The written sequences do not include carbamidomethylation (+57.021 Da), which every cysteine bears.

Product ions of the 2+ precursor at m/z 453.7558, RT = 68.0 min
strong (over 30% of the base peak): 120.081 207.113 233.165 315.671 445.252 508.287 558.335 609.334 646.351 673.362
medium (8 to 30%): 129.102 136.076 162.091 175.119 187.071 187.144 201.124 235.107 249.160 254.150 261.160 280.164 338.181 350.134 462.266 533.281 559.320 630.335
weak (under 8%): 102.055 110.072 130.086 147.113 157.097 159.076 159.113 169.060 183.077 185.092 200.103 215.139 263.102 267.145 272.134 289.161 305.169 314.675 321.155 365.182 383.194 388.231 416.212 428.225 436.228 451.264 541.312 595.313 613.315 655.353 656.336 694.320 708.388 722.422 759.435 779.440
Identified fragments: 175.119 (y1), 462.266 (y4), 559.320 (y5), 280.164 (y5^2), 646.351 (y6), 759.435 (y7), 261.160 (b2), 541.312 (y5-H2O), 314.675 (y6-H2O^2), 233.165 (a2), 120.081 (immonium F)
Rank 1: FLSPSLSR
Assignment confidence: confident
Competing matches: none
Chemical formula: C41H67N11O12; Mass error: -0.0 ppm; Share of listed intensity explained: 25%; Backbone bonds with an ion: 5 of 7; Neutral mass: 905.497 Da; Peptide ends: one end was not made by the enzyme

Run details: Origin (species): Mus musculus. Experimental condition: genotype: wild type; material: kidney; extract: integral membrane fraction (carbonate-extracted); time: adult. Digestion was done with trypsin.